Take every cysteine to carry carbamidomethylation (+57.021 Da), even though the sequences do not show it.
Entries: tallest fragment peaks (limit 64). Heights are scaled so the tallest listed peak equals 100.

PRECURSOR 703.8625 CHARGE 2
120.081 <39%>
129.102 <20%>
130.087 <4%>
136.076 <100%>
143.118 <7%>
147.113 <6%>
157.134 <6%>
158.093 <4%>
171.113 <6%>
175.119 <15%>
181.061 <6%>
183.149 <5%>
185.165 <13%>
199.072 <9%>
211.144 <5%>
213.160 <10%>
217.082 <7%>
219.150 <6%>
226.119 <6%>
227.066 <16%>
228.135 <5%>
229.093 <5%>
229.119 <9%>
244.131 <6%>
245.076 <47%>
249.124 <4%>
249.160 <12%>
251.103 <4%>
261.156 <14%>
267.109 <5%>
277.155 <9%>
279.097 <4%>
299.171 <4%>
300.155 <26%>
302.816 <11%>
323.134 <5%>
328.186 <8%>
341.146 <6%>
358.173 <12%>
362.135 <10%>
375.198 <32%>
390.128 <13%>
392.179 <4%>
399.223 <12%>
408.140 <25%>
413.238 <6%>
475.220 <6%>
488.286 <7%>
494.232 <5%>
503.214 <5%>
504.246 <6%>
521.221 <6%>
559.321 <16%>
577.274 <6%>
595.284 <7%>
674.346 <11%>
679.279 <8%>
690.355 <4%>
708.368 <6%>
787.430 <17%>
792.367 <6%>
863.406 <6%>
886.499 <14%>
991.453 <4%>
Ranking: {"EDYLVLDAINNK": "99%"}
Chemical formula: C62H99N15O22
Calculated monoisotopic mass: 1405.7089 Da
Explained intensity: 70%
Backbone bonds with an ion: 10 of 11
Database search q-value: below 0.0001
Protein: Phosphoenolpyruvate-protein phosphotransferase (ptsI, B4EZR7)
Observed mass: 1405.710 Da
Order not fixed by the main ion series: E1-D2
Labelled peaks: 136.076 (imm. Y); 245.076 (b2+); 375.198 (y3+); 300.155 (int(LDA)); 408.140 (b3+); 129.102 (y1-H2O+); 787.430 (y7+); 227.066 (b2-H2O+); 559.321 (y5+); 261.156 (y2+); 886.499 (y8+); 185.165 (int(LV-CO)); 390.128 (b3-H2O+); 358.173 (y3-NH3+); 399.223 (int(VLDA)); 249.160 (int(YL-CO)); 674.346 (y6+); 213.160 (int(LV)); 277.155 (int(YL)); 229.119 (int(LD)); 328.186 (int(VLD)); 488.286 (y4+); 217.082 (a2+); 147.113 (y1+); 413.238 (int(LDAI)); 521.221 (b4+); 244.131 (y2-NH3+); 503.214 (b4-H2O+); 229.093 (int(NN)); 228.135 (int(IN)); 251.103 (int(DY-CO)); 392.179 (int(DYL)); 299.171 (int(AIN)); 279.097 (int(DY)); 130.087 (y1-NH3+)

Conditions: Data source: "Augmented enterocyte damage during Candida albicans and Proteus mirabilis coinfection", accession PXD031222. Organisms in this study: Candida albicans and Proteus mirabilis HI4320. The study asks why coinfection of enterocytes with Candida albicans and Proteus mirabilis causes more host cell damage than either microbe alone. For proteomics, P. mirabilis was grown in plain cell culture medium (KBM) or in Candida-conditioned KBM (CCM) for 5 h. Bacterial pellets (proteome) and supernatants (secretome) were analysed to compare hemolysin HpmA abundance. Recorded for this sample: strain: HI4320; medium: KBM cell culture medium; treatment: none (unconditioned medium); time: 5 h. The proteins underwent trypsin digestion. The peptides were measured on Q Exactive HF.